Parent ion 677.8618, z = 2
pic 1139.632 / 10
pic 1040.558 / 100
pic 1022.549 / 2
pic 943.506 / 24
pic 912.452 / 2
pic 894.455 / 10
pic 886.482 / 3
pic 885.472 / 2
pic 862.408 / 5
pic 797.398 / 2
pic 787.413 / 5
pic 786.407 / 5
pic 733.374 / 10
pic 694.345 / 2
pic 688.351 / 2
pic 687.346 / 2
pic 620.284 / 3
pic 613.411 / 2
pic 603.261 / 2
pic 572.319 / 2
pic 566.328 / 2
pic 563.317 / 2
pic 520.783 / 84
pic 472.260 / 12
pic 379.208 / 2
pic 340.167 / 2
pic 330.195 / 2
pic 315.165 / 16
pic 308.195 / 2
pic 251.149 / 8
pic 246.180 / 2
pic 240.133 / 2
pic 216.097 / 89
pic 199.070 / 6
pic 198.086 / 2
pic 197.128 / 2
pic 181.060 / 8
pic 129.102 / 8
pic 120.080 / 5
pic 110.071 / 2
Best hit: SQVPPILQETDK - 0.90
Bonds covered: 5 of 11; Source protein: Protein LYRIC (MTDH, Q86UE4); Taxon: Homo sapiens; Observed mass: 1353.709 Da; Order not fixed by the main ion series: S1-Q2, P5-I6, Q8-K12
Ions assigned: 1040.558: y9; 216.097: b2; 520.783: y9^2+; 943.506: y8; 315.165: b3; 472.260: y8^2+; 1139.632: y10; 733.374: y6; 129.102: y1-18; 199.070: b2-17; 620.284: y5; 197.128: int(VP); 1022.549: y9-18; 308.195: int(PPI); 603.261: y5-17; 198.086: b2-18

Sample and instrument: organism=Homo sapiens. The fragmentation method was HCD.